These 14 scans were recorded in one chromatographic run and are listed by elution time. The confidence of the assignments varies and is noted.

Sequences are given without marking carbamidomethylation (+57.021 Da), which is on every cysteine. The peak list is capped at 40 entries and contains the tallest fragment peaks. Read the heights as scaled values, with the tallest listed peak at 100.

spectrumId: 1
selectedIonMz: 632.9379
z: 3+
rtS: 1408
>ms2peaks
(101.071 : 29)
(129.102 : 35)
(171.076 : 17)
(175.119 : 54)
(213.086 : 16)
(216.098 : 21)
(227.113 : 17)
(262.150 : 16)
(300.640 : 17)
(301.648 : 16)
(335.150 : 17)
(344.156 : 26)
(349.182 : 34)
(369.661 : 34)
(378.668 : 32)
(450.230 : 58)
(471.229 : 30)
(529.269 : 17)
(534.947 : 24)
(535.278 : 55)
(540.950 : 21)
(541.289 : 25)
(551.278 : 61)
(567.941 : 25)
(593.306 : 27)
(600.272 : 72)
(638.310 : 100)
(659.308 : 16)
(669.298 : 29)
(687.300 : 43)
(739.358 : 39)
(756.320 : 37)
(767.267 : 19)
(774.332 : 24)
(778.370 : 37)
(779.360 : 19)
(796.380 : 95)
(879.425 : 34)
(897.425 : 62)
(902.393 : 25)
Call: SRTGS[+79.9663]ESSQTGTSTTSSR (tentative); else SRT[+79.9663]GSESSQTGTSTTSSR (speculative); else SRTGSES[+79.9663]SQTGTSTTSSR (speculative); else S[+79.9663]RTGSESSQTGTSTTSSR (speculative)
These differ only in where the modification sits.
Labelled peaks (first sequence):
638.310  y6
796.380  y8
600.272  y12^2+
897.425  y9
551.278  y5
450.230  y4
175.119  y1
687.300  b7-98
739.358  y7
778.370  y8-18
349.182  y3
471.229  b5-98
101.071  Imm-Q
344.156  b7-98^2+
902.393  b9-98
774.332  b8-98
216.098  internal-SQ
767.267  b7-18
300.640  b6-98^2+
227.113  b2-17
262.150  y2

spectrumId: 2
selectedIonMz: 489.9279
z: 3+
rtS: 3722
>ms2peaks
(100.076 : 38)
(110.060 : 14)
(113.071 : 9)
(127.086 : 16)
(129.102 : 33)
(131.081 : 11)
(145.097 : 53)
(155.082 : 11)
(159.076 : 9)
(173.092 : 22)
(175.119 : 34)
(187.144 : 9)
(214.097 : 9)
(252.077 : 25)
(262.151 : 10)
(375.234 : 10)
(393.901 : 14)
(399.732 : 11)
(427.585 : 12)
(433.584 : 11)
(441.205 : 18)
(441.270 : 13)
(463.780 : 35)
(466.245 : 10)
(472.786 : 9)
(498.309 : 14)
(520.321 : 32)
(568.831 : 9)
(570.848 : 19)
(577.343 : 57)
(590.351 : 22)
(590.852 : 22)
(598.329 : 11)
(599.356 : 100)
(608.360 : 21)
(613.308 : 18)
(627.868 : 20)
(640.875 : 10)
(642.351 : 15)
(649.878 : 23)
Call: ATGTLKRPT[+79.9663]SLSR (good)
Labelled peaks:
599.356  y11-98^2+
145.097  a2
463.780  y8-98^2+
175.119  y1
520.321  y9-98^2+
649.878  y12-98^2+
173.092  b2
570.848  y10-98^2+
642.351  y6-98
155.082  b2-18
399.732  y7-98^2+
131.081  internal-TG-28
466.245  y12^3+
262.151  y2
375.234  y3
159.076  internal-TG

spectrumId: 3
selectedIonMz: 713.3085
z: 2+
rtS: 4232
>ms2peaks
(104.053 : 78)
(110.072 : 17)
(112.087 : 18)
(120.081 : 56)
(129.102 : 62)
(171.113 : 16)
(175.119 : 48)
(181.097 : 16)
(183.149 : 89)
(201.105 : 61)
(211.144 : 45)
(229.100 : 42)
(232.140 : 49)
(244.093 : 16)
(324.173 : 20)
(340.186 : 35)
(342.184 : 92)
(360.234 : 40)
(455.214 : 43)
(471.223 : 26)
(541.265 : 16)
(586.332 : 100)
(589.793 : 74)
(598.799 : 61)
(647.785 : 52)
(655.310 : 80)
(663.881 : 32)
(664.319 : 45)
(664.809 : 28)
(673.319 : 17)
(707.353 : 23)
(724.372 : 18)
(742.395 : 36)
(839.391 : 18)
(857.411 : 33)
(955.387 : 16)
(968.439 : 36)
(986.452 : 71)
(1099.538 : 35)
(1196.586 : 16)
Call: MPIEDSS[+79.9663]PEKGR (good); else MPIEDS[+79.9663]SPEKGR (speculative)
These differ only in where the modification sits.
Labelled peaks (first sequence):
586.332  y5
342.184  b3
183.149  internal-PI-28
104.053  Imm-M
986.452  y9-98
598.799  y11-98^2+
201.105  a2
647.785  y11^2+
232.140  y2
175.119  y1
664.319  precursor-98^2+
211.144  internal-PI
455.214  internal-PIED
229.100  b2
360.234  y3
1099.538  y10-98
340.186  internal-PIE
857.411  y8-98
471.223  b4
324.173  b3-18
112.087  Imm-R-17
955.387  y8
1196.586  y11-98

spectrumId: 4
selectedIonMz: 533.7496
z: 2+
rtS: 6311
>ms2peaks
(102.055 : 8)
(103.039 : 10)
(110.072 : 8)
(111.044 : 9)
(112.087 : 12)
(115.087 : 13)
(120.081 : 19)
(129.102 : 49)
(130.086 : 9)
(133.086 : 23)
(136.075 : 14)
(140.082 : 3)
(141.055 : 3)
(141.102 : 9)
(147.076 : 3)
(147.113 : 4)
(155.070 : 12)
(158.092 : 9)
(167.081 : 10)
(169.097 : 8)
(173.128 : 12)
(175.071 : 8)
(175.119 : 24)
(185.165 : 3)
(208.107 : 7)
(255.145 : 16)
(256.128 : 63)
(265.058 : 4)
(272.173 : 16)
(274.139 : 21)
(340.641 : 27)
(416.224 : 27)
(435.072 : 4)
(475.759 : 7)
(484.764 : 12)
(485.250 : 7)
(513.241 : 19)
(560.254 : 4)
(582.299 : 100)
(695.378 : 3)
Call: SSVLPS[+79.9663]PSGR (firm)
Labelled peaks:
582.299  y6-98
256.128  b3-18
340.641  y6^2+
416.224  y4
175.119  y1
274.139  b3
112.087  Imm-R-17
484.764  precursor-98^2+
158.092  y1-17
175.071  b2
485.250  y5-98
265.058  internal-PS[+79.9663]
695.378  y7-98
147.076  a2

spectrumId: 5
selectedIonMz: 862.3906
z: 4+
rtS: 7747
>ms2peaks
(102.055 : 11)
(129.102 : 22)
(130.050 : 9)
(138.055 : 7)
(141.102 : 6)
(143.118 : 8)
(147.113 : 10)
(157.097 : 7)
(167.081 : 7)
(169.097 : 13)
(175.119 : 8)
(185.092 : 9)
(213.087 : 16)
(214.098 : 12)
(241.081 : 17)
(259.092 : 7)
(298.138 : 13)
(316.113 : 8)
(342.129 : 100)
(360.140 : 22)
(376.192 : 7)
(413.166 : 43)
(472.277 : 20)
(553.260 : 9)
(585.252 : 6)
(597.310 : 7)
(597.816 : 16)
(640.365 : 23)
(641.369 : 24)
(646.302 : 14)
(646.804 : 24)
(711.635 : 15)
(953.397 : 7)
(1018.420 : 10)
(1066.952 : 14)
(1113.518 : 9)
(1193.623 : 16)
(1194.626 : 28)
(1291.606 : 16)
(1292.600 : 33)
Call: QVQSRS[+79.9663]PPAVPSPPSSTDHSSHFSNFNDNSR (speculative); else QVQSRSPPAVPS[+79.9663]PPSSTDHSSHFSNFNDNSR (speculative); else QVQS[+79.9663]RSPPAVPSPPSSTDHSSHFSNFNDNSR (speculative)
These differ only in where the modification sits.
Labelled peaks (first sequence):
711.635  y19^3+
1066.952  y19^2+
1018.420  y18^2+
1113.518  b10-17
175.119  y1
953.397  y8
376.192  y3

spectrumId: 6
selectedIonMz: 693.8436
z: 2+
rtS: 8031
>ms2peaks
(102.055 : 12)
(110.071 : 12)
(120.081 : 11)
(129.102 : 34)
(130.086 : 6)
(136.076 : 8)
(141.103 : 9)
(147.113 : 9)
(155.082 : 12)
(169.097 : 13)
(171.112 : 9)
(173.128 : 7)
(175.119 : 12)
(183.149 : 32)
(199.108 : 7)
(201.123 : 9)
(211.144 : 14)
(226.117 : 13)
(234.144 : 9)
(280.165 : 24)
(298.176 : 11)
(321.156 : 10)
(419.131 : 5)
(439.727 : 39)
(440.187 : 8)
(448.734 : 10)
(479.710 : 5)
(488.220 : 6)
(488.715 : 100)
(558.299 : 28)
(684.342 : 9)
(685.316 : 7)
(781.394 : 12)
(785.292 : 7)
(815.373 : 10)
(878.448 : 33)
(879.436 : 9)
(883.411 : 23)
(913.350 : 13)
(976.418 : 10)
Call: LSPLPPGS[+79.9663]PGSAAR (firm)
Labelled peaks:
488.715  y10^2+
439.727  y10-98^2+
878.448  y10-98
183.149  internal-PL-28
558.299  y6
280.165  b3-18
211.144  internal-PL
175.119  y1
781.394  y9-98
155.082  internal-PG
298.176  b3
976.418  y10
684.342  y8-98
201.123  b2
440.187  y9^2+
173.128  a2
479.710  y10-18^2+
419.131  internal-PPGS[+79.9663]

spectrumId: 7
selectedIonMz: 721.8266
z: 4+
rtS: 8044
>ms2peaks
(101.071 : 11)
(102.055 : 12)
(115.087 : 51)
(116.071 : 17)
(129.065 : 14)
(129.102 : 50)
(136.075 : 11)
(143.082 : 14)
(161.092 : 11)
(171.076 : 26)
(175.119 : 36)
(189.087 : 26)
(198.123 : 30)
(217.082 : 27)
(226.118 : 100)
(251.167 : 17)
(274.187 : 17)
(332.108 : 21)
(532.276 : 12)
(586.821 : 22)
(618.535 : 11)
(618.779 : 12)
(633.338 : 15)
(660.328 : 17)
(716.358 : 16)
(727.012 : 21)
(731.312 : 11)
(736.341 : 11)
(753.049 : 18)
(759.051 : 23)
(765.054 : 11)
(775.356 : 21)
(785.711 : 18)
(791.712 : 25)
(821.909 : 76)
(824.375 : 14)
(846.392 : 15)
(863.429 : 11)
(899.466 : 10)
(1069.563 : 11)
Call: STPQPPS[+79.9663]GKTT[+79.9663]PNSGDVQVTEDAVRR (tentative); else ST[+79.9663]PQPPSGKTT[+79.9663]PNSGDVQVTEDAVRR (speculative); else STPQPPSGKT[+79.9663]T[+79.9663]PNSGDVQVTEDAVRR (speculative); else S[+79.9663]TPQPPSGKTT[+79.9663]PNSGDVQVTEDAVRR (speculative)
These differ only in where the modification sits.
Labelled peaks (first sequence):
821.909  y15^2+
175.119  y1
171.076  b2-18
189.087  b2
586.821  y10^2+
251.167  y4^2+
716.358  y13^2+
824.375  y22^3+
102.055  Imm-E
863.429  y16-98^2+
101.071  Imm-Q
161.092  a2

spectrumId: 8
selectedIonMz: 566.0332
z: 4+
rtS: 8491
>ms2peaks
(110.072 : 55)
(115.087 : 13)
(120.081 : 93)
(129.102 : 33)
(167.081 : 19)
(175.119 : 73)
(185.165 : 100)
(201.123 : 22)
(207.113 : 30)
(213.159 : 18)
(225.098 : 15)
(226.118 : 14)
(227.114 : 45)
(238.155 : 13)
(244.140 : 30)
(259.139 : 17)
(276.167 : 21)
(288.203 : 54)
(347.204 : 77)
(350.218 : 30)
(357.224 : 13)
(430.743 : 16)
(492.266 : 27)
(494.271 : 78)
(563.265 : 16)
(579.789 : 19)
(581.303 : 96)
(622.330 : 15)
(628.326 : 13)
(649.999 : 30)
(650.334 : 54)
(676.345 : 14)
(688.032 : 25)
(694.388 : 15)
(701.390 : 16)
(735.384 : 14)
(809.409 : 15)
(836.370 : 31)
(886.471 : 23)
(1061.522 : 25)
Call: LVHSGPGKGS[+79.9663]PQAGVDLSFATR (fair); else LVHS[+79.9663]GPGKGSPQAGVDLSFATR (speculative)
These differ only in where the modification sits.
Labelled peaks (first sequence):
185.165  a2
581.303  y5
120.081  Imm-F
494.271  b5
347.204  y3
175.119  y1
110.072  Imm-H
350.218  b3
201.123  internal-LS
276.167  y2
213.159  b2
259.139  y2-17
225.098  internal-HS
694.388  y6
809.409  y7
622.330  y12-18^2+
735.384  b16-98^2+
226.118  internal-PQ
628.326  b14-98^2+

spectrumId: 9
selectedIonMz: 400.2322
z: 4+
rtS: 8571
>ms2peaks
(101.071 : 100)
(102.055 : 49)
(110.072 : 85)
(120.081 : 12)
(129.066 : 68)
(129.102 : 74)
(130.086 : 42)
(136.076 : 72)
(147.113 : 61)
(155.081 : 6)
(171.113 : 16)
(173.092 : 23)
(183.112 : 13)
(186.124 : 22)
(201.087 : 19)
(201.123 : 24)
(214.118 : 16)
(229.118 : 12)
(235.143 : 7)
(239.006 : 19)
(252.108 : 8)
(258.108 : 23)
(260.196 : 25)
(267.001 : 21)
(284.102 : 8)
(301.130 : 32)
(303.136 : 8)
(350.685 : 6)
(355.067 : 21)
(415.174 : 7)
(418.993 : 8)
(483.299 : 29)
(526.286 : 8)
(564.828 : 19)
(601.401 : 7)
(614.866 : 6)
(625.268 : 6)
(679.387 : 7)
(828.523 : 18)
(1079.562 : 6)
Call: IGAEVYHNLKNVIK (firm)
Labelled peaks:
110.072  Imm-H
129.102  y1-18
136.076  Imm-Y
147.113  y1
102.055  Imm-E
130.086  y1-17
483.299  y8^2+
260.196  y2
258.108  internal-GAE
564.828  y9^2+
828.523  y7
171.113  b2
601.401  y5
415.174  internal-YHN

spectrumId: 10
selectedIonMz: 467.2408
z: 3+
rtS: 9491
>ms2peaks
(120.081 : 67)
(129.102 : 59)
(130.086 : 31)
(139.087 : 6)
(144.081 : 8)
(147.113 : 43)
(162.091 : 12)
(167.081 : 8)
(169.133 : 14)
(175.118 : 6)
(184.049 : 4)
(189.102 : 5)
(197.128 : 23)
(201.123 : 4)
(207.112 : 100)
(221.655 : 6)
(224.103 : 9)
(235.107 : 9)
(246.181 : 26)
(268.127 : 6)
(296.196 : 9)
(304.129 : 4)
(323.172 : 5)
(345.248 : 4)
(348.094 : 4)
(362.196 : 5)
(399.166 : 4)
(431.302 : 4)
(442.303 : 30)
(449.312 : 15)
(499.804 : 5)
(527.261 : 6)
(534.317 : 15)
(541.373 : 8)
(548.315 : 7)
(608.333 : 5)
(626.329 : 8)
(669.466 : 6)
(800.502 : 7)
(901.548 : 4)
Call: SFS[+79.9663]PTMKVPVVK (firm)
Labelled peaks:
207.112  a2
120.081  Imm-F
129.102  y1-18
147.113  y1
130.086  y1-17
442.303  y4
246.181  y2
197.128  internal-VP
534.317  y10-98^2+
169.133  internal-VP-28
296.196  internal-VPV
235.107  b2
541.373  y5
800.502  y7
221.655  y4^2+
669.466  y6
499.804  y9^2+
304.129  b3-98
901.548  y8
345.248  y3

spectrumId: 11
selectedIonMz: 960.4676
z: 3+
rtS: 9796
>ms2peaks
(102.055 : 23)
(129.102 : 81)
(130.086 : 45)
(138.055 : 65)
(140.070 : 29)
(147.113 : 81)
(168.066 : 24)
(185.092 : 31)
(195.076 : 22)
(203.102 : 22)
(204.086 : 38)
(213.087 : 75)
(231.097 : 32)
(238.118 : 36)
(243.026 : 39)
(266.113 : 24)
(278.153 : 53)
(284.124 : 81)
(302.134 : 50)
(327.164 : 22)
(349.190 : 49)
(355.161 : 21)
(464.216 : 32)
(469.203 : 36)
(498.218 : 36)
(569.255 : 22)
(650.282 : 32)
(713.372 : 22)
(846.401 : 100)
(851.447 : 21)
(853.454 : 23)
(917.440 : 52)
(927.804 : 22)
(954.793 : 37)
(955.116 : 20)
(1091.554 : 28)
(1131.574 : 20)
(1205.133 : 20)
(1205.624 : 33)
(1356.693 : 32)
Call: ETAAGGLTLKEERS[+79.9663]PQTLAPVGEDAMK (fair); else ETAAGGLT[+79.9663]LKEERSPQTLAPVGEDAMK (speculative)
These differ only in where the modification sits.
Labelled peaks (first sequence):
846.401  y8
129.102  y1-18
147.113  y1
284.124  b3-18
213.087  b2-18
278.153  y2
917.440  y9
302.134  b3
349.190  y3
130.086  y1-17
954.793  precursor-17^3+
498.218  internal-PVGED
469.203  b6-18
650.282  y6
464.216  y4
231.097  b2
1091.554  y20-98^2+
102.055  a1
713.372  b14-98^2+
203.102  a2
569.255  internal-PVGEDA
927.804  precursor-98^3+
327.164  internal-PQT
355.161  b4-18
1131.574  y11
1205.133  y23-98^2+

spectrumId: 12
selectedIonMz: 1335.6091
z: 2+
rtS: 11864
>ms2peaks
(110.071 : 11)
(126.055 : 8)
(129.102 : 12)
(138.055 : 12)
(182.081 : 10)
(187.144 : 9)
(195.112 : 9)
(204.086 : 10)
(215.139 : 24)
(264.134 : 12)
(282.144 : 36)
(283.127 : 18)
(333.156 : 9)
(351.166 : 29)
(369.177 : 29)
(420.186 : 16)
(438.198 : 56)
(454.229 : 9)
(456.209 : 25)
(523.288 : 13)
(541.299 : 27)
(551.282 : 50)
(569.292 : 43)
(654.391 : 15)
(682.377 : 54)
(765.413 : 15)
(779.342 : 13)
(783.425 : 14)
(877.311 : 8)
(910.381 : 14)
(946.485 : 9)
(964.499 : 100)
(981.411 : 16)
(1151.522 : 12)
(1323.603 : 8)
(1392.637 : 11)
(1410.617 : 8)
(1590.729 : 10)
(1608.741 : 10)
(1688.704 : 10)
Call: S[+79.9663]NSSGNLHMAGLTASPTPPSSSIITY (tentative); else SNSS[+79.9663]GNLHMAGLTASPTPPSSSIITY (speculative); else SNS[+79.9663]SGNLHMAGLTASPTPPSSSIITY (speculative)
These differ only in where the modification sits.
Labelled peaks (first sequence):
964.499  y9
569.292  internal-PPSSSI
282.144  internal-PPS
369.177  internal-PPSS
456.209  internal-PPSSS
283.127  y2
981.411  b10-98
910.381  b9-98
779.342  b8-98
264.134  internal-PPS-18
1151.522  b12-98
110.071  Imm-H
1688.704  b17-18
1608.741  b17-98
182.081  y1
946.485  y9-18
1323.603  b14-98
1410.617  b15-98
877.311  b8

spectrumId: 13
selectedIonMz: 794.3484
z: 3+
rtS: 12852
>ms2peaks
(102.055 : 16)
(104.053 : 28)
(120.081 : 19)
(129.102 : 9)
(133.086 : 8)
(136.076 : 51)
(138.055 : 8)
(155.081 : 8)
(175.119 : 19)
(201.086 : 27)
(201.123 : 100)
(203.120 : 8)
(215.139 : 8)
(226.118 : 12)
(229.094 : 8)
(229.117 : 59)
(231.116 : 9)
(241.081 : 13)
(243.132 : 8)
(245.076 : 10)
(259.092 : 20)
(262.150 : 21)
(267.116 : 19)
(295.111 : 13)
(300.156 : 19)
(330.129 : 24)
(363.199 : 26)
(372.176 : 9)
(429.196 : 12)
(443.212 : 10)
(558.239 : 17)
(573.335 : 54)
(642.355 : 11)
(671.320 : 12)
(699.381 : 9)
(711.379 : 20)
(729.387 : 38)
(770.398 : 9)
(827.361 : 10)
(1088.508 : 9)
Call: DLAEEIVMYMNNMSS[+79.9663]PLTSR (good)
Labelled peaks:
201.123  a2
229.117  b2
573.335  y5
136.076  Imm-Y
729.387  y7-98
104.053  Imm-M
201.086  internal-AE
363.199  y3
330.129  internal-AEE
262.150  y2
259.092  internal-EE
267.116  internal-MY-28
300.156  b3
175.119  y1
558.239  b5
102.055  Imm-E
295.111  internal-MY
241.081  internal-EE-18
429.196  b4
671.320  b6
642.355  y6-98
443.212  internal-LAEE
827.361  y7
770.398  b7
1088.508  y10-98
372.176  internal-EEI
231.116  internal-VM
215.139  internal-LT
243.132  internal-EI
229.094  internal-NN
203.120  internal-VM-28

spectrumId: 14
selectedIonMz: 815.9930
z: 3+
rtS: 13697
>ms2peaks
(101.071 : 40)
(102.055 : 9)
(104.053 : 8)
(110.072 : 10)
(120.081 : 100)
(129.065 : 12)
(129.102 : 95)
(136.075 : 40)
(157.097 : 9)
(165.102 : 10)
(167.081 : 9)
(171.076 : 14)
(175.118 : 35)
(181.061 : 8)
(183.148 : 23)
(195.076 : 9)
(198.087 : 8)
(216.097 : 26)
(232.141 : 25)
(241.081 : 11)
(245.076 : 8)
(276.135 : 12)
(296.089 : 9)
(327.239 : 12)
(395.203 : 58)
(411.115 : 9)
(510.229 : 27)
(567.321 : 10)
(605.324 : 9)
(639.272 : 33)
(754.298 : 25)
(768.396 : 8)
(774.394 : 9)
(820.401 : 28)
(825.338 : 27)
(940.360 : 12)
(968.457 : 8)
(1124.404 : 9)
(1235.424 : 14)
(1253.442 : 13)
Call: KVVDYSQFQES[+79.9663]DDADEDYGR (good); else KVVDYS[+79.9663]QFQESDDADEDYGR (speculative)
These differ only in where the modification sits.
Labelled peaks (first sequence):
120.081  Imm-F
395.203  y3
136.075  Imm-Y
101.071  Imm-Q
175.118  y1
639.272  y5
825.338  y7
510.229  y4
216.097  internal-SQ
232.141  y2
754.298  y6
1253.442  y11-98
276.135  internal-QF
327.239  b3
940.360  y8
605.324  b5
102.055  Imm-E
1124.404  y10-98
245.076  internal-DE
198.087  internal-SQ-18

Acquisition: The sample derives from Homo sapiens. Conditions of this sample: health: multiple myeloma; strain: AMO-1; extract: phosphopeptide enrichment (Fe3+-IMAC). The digestion used trypsin. For these measurements the instrument was Q Exactive Plus and fragmentation was done by HCD.